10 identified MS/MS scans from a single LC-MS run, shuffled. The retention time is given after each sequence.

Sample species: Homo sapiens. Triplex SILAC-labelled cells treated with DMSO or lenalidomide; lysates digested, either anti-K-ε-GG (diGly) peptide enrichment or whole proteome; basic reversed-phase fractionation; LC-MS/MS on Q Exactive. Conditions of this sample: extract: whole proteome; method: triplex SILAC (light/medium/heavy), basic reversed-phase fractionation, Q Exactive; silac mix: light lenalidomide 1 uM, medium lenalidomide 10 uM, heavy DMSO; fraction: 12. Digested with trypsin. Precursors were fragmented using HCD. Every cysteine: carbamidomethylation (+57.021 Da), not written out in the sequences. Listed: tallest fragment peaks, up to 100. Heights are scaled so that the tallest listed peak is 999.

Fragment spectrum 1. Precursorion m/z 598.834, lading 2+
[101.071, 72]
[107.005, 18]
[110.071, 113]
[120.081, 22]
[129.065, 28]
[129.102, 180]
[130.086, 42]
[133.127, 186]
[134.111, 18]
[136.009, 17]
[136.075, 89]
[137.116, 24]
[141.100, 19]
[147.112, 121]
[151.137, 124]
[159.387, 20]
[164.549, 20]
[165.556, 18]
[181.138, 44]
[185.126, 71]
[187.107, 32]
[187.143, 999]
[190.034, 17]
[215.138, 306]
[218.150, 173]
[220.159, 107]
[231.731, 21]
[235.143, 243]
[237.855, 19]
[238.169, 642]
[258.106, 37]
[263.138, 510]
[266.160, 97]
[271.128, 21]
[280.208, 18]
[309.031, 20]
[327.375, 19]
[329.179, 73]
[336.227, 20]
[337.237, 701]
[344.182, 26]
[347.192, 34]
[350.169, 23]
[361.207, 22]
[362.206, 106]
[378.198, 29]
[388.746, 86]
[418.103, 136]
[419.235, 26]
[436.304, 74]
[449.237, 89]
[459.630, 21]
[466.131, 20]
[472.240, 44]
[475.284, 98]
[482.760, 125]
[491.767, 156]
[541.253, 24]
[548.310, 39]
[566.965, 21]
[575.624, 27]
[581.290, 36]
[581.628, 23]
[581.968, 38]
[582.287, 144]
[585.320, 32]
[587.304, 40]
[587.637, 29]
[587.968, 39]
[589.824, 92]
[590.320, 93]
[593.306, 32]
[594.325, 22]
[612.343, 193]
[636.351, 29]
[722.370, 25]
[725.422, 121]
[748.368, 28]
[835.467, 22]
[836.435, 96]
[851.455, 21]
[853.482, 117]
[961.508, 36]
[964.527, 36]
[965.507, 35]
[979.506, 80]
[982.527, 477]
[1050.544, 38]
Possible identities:
- TIEQIHKEAK, probability 0.99
Interpreted peaks: 187.143 = a2; 982.527 = y8; 215.138 = b2; 612.343 = y5; 129.102 = y1-H2O; 218.150 = y2; 491.767 = y8^2+; 482.760 = y8-H2O^2+; 147.112 = y1; 725.422 = y6; 853.482 = y7; 110.071 = imm H; 475.284 = y4; 266.160 = internal-HK; 590.320 = precursor-NH3^2+; 589.824 = precursor-H2O^2+; 979.506 = b8; 329.179 = y3-H2O; 101.071 = imm Q; 472.240 = b4; 130.086 = y1-NH3; 548.310 = y9^2+; 1050.544 = b9; 258.106 = internal-EQ; 961.508 = b8-H2O; 964.527 = y8-H2O; 965.507 = y8-NH3; 347.192 = y3; 585.320 = b5; 344.182 = b3; 722.370 = b6; 594.325 = y5-H2O; 835.467 = y7-H2O
RT (min): 13.7

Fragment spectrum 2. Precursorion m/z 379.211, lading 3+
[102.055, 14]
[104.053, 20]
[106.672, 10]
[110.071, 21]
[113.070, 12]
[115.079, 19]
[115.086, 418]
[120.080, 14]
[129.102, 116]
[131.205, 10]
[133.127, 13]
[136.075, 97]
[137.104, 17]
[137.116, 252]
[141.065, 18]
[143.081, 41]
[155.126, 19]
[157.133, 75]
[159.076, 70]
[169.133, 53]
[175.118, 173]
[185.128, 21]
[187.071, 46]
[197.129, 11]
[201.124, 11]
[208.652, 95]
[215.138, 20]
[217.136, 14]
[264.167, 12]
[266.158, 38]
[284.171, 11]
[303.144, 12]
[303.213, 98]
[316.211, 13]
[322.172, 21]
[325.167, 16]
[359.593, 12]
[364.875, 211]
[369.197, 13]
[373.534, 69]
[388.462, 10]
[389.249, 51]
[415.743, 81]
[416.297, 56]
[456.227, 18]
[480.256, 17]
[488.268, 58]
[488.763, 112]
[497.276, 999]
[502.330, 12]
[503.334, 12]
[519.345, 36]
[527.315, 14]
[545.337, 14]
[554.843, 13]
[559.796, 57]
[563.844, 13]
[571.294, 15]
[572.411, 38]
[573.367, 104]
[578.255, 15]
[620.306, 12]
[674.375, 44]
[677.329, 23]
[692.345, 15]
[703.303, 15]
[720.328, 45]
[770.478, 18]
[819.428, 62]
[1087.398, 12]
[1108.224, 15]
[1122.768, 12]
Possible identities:
- (+43.01)-VYREELKR, probability 0.99
Interpreted peaks: 497.276 = y7^2+; 115.086 = a1; 175.118 = y1; 488.763 = y7-NH3^2+; 303.213 = y2; 136.075 = imm Y; 208.652 = y3^2+; 415.743 = y6^2+; 373.534 = precursor-NH3^3+; 488.268 = y7-H2O^2+; 416.297 = y3; 720.328 = b5; 674.375 = y5; 143.081 = b1; 578.255 = internal-YREE; 703.303 = b5-NH3; 102.055 = imm E; 545.337 = y4; 264.167 = y4-H2O^2+
RT (min): 29.7

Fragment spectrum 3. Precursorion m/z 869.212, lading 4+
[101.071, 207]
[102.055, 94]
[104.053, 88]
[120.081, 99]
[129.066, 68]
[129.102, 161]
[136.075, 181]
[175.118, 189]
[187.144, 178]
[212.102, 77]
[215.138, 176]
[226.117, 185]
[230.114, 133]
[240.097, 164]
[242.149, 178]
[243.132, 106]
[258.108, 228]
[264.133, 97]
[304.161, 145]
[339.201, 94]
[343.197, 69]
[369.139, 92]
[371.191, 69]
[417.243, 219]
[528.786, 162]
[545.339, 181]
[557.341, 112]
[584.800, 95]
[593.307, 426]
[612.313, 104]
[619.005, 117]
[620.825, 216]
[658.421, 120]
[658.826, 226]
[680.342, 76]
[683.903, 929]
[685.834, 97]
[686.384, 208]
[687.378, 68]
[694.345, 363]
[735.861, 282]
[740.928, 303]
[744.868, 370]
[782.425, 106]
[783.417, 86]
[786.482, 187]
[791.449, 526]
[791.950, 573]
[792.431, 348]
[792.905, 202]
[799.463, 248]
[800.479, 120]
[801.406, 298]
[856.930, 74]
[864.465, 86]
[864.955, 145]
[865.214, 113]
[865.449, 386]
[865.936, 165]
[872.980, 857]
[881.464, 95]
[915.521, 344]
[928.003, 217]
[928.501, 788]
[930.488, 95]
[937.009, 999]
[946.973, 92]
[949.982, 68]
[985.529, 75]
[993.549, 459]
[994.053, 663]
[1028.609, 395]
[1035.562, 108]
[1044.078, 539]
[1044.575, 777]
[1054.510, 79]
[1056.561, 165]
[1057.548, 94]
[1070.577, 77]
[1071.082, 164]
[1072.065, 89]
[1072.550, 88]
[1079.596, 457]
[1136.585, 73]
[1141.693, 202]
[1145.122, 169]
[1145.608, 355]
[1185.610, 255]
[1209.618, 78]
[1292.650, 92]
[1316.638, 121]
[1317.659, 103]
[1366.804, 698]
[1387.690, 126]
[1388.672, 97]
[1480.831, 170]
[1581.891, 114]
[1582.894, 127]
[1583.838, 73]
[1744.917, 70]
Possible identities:
- KKTQAEIEQEMATLQYTNPQLLEQLKIER, probability 0.99
Interpreted peaks: 937.009 = y15^2+; 683.903 = y11^2+; 872.980 = y14^2+; 928.501 = b8; 1044.575 = y17^2+ isotope; 1366.804 = y11; 994.053 = y16^2+ isotope; 791.950 = y13^2+ isotope; 1044.078 = y17^2+; 791.449 = y13^2+; 993.549 = y16^2+; 1079.596 = y18^2+; 593.307 = b10^2+; 1028.609 = y8; 865.449 = b15^2+; 744.868 = b13^2+; 694.345 = b12^2+; 915.521 = y7; 740.928 = y12^2+; 801.406 = b14^2+; 735.861 = b13-H2O^2+; 1185.610 = b10; 799.463 = b7; 258.108 = internal-EQ; 658.826 = b11^2+; 417.243 = y3; 928.003 = y15-H2O^2+; 686.384 = b6; 101.071 = imm Q; 792.905 = b14-NH3^2+; 1141.693 = y9; 175.118 = y1; 786.482 = y6; 226.117 = internal-PQ; 136.075 = imm Y; 545.339 = y4; 242.149 = internal-LQ; 187.144 = internal-TL-CO; 215.138 = internal-TL; 1480.831 = y12; 1145.122 = y19^2+; 1056.561 = b9; 240.097 = internal-EQ-H2O; 1071.082 = y18-NH3^2+; 528.786 = b9^2+; 129.102 = b2^2+; 304.161 = y2; 864.955 = precursor-NH3^4+; 230.114 = internal-TQ; 1582.894 = y13 isotope; 1387.690 = b12; 1316.638 = b11; 658.421 = y5; 1581.891 = y13; 865.214 = precursor-NH3^4+ isotope; 557.341 = b5; 1035.562 = y17-NH3^2+; 243.132 = internal-EI; 685.834 = b12-NH3^2+; 584.800 = b10-NH3^2+; 339.201 = internal-PQL; 1057.548 = b27^3+; 102.055 = imm E; 946.973 = b16^2+; 104.053 = imm M; 864.465 = y14-NH3^2+; 1054.510 = b18^2+; 1209.618 = y20^2+; 1070.577 = y18-H2O^2+; 212.102 = internal-NP; 856.930 = b15-NH3^2+; 1136.585 = y19-NH3^2+; 371.191 = internal-IEQ; 343.197 = internal-TLQ
RT (min): 75.4

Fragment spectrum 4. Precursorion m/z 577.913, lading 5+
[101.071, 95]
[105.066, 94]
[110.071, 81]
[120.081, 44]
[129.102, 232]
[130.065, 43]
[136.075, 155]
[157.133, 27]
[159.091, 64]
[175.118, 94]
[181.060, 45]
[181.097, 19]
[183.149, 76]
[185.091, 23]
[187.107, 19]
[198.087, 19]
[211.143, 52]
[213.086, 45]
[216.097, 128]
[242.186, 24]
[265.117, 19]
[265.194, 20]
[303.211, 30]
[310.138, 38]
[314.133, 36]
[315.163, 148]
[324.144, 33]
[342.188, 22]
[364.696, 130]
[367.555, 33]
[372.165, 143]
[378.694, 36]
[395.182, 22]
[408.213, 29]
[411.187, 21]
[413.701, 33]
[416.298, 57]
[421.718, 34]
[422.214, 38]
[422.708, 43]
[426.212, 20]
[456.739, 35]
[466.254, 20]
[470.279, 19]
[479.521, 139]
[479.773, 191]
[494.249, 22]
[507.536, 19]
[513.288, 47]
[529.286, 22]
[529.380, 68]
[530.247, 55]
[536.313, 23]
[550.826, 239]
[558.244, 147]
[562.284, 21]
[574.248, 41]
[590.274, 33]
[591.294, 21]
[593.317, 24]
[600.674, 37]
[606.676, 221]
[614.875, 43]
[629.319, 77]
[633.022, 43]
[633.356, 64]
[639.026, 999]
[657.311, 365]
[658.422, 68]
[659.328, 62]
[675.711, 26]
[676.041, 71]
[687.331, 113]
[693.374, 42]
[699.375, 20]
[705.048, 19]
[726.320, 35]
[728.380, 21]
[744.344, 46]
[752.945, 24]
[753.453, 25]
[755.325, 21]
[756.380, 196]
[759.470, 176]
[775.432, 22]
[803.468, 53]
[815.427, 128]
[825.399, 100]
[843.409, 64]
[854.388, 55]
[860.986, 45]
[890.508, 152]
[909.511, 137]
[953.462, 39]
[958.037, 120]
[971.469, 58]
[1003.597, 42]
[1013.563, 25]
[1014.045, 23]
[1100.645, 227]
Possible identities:
- YAHWVVSQPPDTYLKPLMTELLKR, probability 0.99
Interpreted peaks: 639.026 = y16^3+; 657.311 = b5; 550.826 = y9^2+; 1100.645 = y9; 606.676 = y15^3+; 756.380 = b6; 759.470 = y6; 136.075 = imm Y; 890.508 = y7; 315.163 = internal-VSQ; 558.244 = b4; 372.165 = b3; 909.511 = y15^2+; 216.097 = internal-SQ; 958.037 = y16^2+; 687.331 = internal-PPDTYL; 825.399 = b7-H2O; 101.071 = imm Q; 175.118 = y1; 110.071 = imm H; 629.319 = a5; 183.149 = internal-PL-CO; 529.380 = y4; 658.422 = y5; 159.091 = imm W; 843.409 = b7; 971.469 = b8; 416.298 = y3; 530.247 = a4; 803.468 = y13^2+; 211.143 = internal-PL; 860.986 = y14^2+; 213.086 = internal-PD; 614.875 = y10^2+; 1003.597 = y8; 574.248 = internal-PPDTY; 953.462 = b8-H2O; 310.138 = internal-PPD; 314.133 = internal-PDT; 378.694 = b6^2+; 367.555 = y9^3+; 324.144 = internal-HW; 303.211 = y2; 753.453 = y12^2+ isotope; 752.945 = y12^2+; 242.186 = internal-LK; 185.091 = internal-PD-CO; 395.182 = internal-AHW; 494.249 = internal-AHWV; 411.187 = internal-PPDT; 728.380 = a6; 265.194 = y4^2+; 187.107 = internal-VS; 470.279 = internal-KPLM; 265.117 = internal-TY; 198.087 = internal-SQ-H2O
RT (min): 89.1

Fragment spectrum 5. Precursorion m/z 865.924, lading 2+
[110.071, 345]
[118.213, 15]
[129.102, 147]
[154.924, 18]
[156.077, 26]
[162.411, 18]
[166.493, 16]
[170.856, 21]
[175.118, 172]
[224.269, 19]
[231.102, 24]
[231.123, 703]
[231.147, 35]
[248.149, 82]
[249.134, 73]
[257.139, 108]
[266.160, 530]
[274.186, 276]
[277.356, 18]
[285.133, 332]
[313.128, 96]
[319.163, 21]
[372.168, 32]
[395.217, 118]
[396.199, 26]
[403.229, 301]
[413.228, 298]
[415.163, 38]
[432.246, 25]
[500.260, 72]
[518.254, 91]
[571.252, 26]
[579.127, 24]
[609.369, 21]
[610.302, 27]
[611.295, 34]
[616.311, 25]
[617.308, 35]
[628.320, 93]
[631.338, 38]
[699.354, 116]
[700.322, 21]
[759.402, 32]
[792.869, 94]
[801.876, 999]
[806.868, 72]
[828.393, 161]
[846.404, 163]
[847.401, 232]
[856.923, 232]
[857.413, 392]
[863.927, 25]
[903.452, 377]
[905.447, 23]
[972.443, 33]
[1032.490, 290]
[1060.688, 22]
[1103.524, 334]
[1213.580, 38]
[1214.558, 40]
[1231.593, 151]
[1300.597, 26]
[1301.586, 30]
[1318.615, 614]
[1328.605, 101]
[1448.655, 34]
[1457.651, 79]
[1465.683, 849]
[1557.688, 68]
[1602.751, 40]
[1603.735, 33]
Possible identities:
- KHFSQAEGSQLDEVR, probability 0.99
Interpreted peaks: 801.876 = y14^2+; 1465.683 = y13; 1318.615 = y12; 266.160 = b2; 857.413 = precursor-NH3^2+; 903.452 = y8; 110.071 = imm H; 1103.524 = y10; 285.133 = internal-HF; 403.229 = y3; 413.228 = b3; 1032.490 = y9; 274.186 = y2; 856.923 = precursor-H2O^2+; 175.118 = y1; 828.393 = b7; 1231.593 = y11; 395.217 = b3-H2O; 699.354 = b6; 257.139 = internal-HF-CO; 1328.605 = b12; 792.869 = y14-H2O^2+; 628.320 = b5; 518.254 = y4; 248.149 = b2-H2O; 1457.651 = b13; 249.134 = b2-NH3; 500.260 = b4; 1602.751 = y14; 1214.558 = y11-NH3; 631.338 = y5; 1213.580 = b11; 611.295 = b5-NH3; 1448.655 = y13-NH3; 972.443 = b9; 372.168 = internal-HFS; 759.402 = y6; 1301.586 = y12-NH3; 610.302 = b5-H2O; 396.199 = b3-NH3; 1300.597 = y12-H2O
RT (min): 24.6

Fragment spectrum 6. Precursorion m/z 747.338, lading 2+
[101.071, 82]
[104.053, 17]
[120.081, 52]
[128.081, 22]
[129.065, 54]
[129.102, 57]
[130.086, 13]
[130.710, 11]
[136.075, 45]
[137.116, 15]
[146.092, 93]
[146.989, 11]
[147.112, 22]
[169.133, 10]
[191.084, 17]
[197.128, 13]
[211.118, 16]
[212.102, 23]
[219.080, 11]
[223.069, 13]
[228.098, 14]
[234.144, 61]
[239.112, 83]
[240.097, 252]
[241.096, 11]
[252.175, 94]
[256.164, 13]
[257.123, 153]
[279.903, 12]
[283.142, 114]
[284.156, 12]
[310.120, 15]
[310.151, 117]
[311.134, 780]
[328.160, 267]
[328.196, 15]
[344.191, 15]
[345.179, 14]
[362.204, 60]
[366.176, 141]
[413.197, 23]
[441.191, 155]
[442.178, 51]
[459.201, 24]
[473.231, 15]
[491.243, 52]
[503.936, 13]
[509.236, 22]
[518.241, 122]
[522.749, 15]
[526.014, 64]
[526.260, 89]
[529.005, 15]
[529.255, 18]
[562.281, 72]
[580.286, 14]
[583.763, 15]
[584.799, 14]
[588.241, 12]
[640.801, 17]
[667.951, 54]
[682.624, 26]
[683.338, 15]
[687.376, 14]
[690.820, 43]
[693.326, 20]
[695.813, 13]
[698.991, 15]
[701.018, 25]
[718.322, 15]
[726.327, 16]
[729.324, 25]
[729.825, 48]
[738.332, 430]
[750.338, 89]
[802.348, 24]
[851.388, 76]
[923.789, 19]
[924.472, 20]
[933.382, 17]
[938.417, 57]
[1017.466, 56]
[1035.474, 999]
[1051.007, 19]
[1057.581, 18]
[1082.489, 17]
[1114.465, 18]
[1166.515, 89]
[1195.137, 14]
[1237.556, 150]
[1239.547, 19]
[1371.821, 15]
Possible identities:
- QQAMPSTGMAEQSK, probability 0.99
Interpreted peaks: 1035.474 = y10; 311.134 = b3-NH3; 738.332 = precursor-H2O^2+; 328.160 = b3; 240.097 = b2-NH3; 441.191 = b4-H2O; 257.123 = b2; 1237.556 = y12; 518.241 = y10^2+; 310.151 = b3-H2O; 750.338 = y7; 1166.515 = y11; 239.112 = b2-H2O; 101.071 = a1; 851.388 = y8; 562.281 = y5; 234.144 = y2; 362.204 = y3; 129.102 = y1-H2O; 938.417 = y9; 1017.466 = y10-H2O; 491.243 = y4; 442.178 = b4-NH3; 459.201 = b4; 509.236 = y10-H2O^2+; 147.112 = y1; 693.326 = y6; 1114.465 = b11-H2O; 104.053 = imm M; 726.327 = b7-H2O; 583.763 = y11^2+; 344.191 = y3-H2O; 473.231 = y4-H2O; 345.179 = y3-NH3; 130.086 = y1-NH3
RT (min): 27.8

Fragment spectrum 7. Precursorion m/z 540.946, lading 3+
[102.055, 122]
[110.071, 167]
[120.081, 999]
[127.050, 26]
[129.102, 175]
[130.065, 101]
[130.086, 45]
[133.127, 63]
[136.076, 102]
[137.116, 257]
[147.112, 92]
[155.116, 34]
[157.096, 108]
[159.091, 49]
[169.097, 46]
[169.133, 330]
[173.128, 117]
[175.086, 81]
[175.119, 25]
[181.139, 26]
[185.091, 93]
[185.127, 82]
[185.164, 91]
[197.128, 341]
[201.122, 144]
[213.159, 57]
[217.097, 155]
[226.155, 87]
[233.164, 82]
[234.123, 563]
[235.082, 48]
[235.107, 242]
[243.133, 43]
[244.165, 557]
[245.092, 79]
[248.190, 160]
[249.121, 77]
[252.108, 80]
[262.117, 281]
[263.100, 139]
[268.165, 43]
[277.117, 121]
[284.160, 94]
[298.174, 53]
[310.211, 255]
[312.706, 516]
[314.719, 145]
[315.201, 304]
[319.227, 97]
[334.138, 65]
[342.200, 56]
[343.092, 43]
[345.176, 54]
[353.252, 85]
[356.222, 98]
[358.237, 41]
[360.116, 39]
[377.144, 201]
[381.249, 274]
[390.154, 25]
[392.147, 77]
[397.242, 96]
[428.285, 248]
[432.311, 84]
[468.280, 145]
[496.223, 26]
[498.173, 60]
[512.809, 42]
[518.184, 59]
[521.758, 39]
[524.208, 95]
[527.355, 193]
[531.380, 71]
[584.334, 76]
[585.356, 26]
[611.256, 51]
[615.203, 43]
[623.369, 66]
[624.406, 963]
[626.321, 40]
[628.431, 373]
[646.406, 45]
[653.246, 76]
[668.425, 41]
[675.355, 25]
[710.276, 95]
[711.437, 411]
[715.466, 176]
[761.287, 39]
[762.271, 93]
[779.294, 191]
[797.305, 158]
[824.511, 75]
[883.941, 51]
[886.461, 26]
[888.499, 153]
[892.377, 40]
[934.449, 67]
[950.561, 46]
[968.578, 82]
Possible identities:
- NFDFEGSLSPVIAPK, probability 0.99
Interpreted peaks: 120.081 = imm F; 624.406 = y6; 234.123 = a2; 244.165 = y2; 312.706 = y6^2+; 711.437 = y7; 197.128 = internal-PV; 169.133 = internal-PV-CO; 315.201 = y3; 262.117 = b2; 381.249 = internal-PVIA; 310.211 = internal-PVI; 428.285 = y4; 235.107 = internal-FD-CO; 377.144 = b3; 527.355 = y5; 779.294 = b7-H2O; 129.102 = y1-H2O; 797.305 = b7; 201.122 = internal-SL; 263.100 = internal-FD; 102.055 = imm E; 277.117 = internal-FE; 173.128 = internal-SL-CO; 157.096 = internal-SP-CO; 356.222 = y7^2+; 397.242 = internal-LSPV; 524.208 = b4; 710.276 = b6; 284.160 = internal-SPV; 185.091 = internal-SP; 147.112 = y1; 185.164 = internal-VI-CO; 226.155 = y2-H2O; 185.127 = internal-IA; 968.578 = y10; 245.092 = b2-NH3; 249.121 = internal-FE-CO; 392.147 = internal-DFE; 653.246 = b5; 334.138 = internal-FEG; 213.159 = internal-VI; 345.176 = internal-GSLS; 298.174 = y3-NH3; 950.561 = y10-H2O; 169.097 = internal-AP; 130.086 = y1-NH3; 892.377 = b8-H2O; 360.116 = b3-NH3
RT (min): 76.9

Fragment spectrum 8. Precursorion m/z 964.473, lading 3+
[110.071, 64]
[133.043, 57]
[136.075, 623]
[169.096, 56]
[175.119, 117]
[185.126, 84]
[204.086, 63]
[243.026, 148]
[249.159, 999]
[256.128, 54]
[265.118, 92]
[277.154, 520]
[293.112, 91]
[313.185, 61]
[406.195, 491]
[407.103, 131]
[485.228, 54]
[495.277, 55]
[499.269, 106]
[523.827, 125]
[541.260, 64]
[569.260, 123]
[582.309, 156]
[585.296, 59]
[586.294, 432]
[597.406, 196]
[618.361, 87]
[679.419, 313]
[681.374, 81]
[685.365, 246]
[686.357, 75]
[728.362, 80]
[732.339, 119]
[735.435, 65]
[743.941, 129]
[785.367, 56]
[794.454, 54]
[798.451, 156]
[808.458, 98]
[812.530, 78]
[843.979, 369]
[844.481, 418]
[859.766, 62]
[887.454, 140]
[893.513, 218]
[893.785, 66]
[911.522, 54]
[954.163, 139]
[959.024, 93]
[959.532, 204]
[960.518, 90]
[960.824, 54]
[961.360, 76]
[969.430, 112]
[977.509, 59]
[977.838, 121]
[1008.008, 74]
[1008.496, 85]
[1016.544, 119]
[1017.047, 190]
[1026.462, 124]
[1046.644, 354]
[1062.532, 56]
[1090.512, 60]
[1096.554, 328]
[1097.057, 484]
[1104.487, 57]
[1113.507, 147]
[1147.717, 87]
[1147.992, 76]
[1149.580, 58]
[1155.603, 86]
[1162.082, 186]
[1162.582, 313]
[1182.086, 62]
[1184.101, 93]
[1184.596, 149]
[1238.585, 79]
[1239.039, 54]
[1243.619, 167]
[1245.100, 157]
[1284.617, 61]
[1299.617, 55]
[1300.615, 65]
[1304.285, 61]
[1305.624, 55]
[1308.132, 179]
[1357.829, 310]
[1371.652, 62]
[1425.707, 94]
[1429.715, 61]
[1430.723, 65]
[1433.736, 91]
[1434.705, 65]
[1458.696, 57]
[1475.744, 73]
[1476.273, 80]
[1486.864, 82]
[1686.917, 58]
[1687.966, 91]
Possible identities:
- YIEYMCDMVAEEPITPHSKPILVR, probability 0.99
Interpreted peaks: 249.159 = a2; 136.075 = imm Y; 277.154 = b2; 406.195 = b3; 1097.057 = y19^2+ isotope; 844.481 = y15^2+ isotope; 843.979 = y15^2+; 1046.644 = y9; 1096.554 = y19^2+; 1162.582 = y20^2+ isotope; 679.419 = y12^2+; 1357.829 = y12; 893.513 = y16^2+; 959.532 = y17^2+ isotope; 597.406 = y5; 1017.047 = y18^2+ isotope; 1162.082 = y20^2+; 1308.132 = y22^2+; 1243.619 = y21^2+; 407.103 = internal-MCD; 743.941 = y13^2+; 523.827 = y9^2+; 569.260 = b4; 1016.544 = y18^2+; 175.119 = y1; 808.458 = y14^2+; 959.024 = y17^2+; 265.118 = internal-EY-CO; 293.112 = internal-EY; 1486.864 = y13; 812.530 = y7; 1300.615 = b22-H2O^2+; 110.071 = imm H; 313.185 = internal-SKP; 133.043 = imm C(cam); 1299.617 = y22-NH3^2+
RT (min): 70.6

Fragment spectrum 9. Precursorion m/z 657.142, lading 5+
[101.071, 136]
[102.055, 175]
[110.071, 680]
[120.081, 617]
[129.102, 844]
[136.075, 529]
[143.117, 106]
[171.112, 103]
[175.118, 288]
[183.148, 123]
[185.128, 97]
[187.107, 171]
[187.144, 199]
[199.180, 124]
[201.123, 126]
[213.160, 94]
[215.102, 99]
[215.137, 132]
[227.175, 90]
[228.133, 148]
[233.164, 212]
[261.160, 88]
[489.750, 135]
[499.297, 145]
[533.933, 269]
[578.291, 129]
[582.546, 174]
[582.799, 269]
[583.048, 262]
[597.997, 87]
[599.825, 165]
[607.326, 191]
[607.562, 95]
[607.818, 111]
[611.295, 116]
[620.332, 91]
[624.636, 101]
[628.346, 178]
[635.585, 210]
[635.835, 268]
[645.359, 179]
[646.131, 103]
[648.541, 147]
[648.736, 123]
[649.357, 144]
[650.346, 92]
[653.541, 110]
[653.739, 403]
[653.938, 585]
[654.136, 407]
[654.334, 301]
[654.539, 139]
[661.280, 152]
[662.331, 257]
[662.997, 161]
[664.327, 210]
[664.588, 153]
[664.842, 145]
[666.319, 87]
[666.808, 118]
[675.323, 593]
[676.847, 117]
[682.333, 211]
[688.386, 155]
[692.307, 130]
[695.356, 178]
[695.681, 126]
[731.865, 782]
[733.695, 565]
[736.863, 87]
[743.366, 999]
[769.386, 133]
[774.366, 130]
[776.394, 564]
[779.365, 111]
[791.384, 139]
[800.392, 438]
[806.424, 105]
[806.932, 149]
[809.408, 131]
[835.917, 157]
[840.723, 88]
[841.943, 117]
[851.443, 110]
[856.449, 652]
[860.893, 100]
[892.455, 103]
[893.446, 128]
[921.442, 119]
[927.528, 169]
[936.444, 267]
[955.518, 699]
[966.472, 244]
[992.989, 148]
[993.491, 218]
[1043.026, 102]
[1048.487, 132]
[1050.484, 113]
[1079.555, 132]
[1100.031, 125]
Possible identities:
- RTLQEDLVKDVLSNAHIQNELEREFER, probability 0.99
Interpreted peaks: 743.366 = b6; 731.865 = y11^2+; 955.518 = b8; 110.071 = imm H; 856.449 = b7; 120.081 = imm F; 675.323 = y10^2+; 653.938 = precursor-NH3^5+ isotope; 733.695 = y18^3+; 776.394 = y19^3+; 800.392 = y12^2+; 654.136 = precursor-NH3^5+ 2nd isotope; 653.739 = precursor-NH3^5+; 654.334 = precursor-NH3^5+ 3rd isotope; 175.118 = y1; 533.933 = y12^3+; 936.444 = y15^2+; 662.331 = y16^3+; 993.491 = y16^2+ isotope; 187.144 = internal-TL-CO; 607.326 = b16^3+; 628.346 = b5; 695.356 = y17^3+; 102.055 = imm E; 187.107 = internal-DV-CO; 927.528 = a8; 599.825 = b10^2+; 835.917 = y13^2+; 992.989 = y16^2+; 499.297 = b4; 649.357 = b11^2+; 791.384 = y12-H2O^2+; 101.071 = imm Q; 489.750 = y7^2+; 1079.555 = b19-NH3^2+; 215.137 = internal-TL; 809.408 = y20^3+; 201.123 = internal-LS; 1100.031 = y18^2+; 666.808 = y10-NH3^2+; 841.943 = b15^2+; 611.295 = y9^2+; 653.541 = precursor-H2O^5+; 624.636 = y15^3+; 215.102 = internal-DV; 213.160 = internal-LV; 666.319 = y10-H2O^2+
RT (min): 84.0

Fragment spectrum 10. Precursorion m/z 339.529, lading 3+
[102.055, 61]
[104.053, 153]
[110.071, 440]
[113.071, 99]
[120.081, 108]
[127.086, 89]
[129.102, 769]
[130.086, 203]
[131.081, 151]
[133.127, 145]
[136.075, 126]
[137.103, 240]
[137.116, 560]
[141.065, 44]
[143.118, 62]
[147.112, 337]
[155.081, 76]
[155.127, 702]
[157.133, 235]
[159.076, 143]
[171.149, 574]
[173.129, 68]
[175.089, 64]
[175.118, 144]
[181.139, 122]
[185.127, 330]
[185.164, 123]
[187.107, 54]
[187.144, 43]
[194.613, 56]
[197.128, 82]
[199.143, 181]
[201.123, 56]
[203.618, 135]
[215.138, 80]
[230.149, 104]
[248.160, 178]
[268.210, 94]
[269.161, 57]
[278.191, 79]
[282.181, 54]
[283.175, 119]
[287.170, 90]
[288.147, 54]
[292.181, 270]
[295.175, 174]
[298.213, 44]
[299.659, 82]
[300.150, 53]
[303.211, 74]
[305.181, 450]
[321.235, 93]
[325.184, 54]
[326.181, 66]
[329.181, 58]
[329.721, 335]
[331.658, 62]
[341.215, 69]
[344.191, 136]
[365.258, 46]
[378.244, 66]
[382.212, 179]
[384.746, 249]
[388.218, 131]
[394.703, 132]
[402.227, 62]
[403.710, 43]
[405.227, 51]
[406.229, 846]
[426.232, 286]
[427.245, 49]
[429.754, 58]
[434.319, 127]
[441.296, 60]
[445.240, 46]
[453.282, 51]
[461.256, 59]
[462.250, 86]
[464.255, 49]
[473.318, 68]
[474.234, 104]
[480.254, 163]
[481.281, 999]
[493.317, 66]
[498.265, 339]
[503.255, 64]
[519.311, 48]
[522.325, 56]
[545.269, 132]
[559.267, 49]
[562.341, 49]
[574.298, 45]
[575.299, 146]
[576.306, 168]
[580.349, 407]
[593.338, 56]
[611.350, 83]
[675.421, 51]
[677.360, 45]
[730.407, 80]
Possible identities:
- GTKGPGITGTK, probability 0.99
Interpreted peaks: 406.229 = y4; 129.102 = y1-H2O; 305.181 = y3; 498.265 = b6; 147.112 = y1; 426.232 = internal-PGITG; 130.086 = y1-NH3; 248.160 = y2; 480.254 = b6-H2O; 131.081 = a2; 159.076 = b2; 344.191 = b4; 203.618 = y4^2+; 388.218 = y4-H2O; 283.175 = internal-KGP; 230.149 = y2-H2O; 287.170 = b3; 611.350 = b7; 730.407 = y8; 326.181 = b4-H2O; 429.754 = y9^2+; 329.181 = internal-GITG; 269.161 = b3-H2O; 194.613 = y4-H2O^2+; 593.338 = b7-H2O; 325.184 = internal-GPGI; 519.311 = y5; 141.065 = b2-H2O
RT (min): 13.0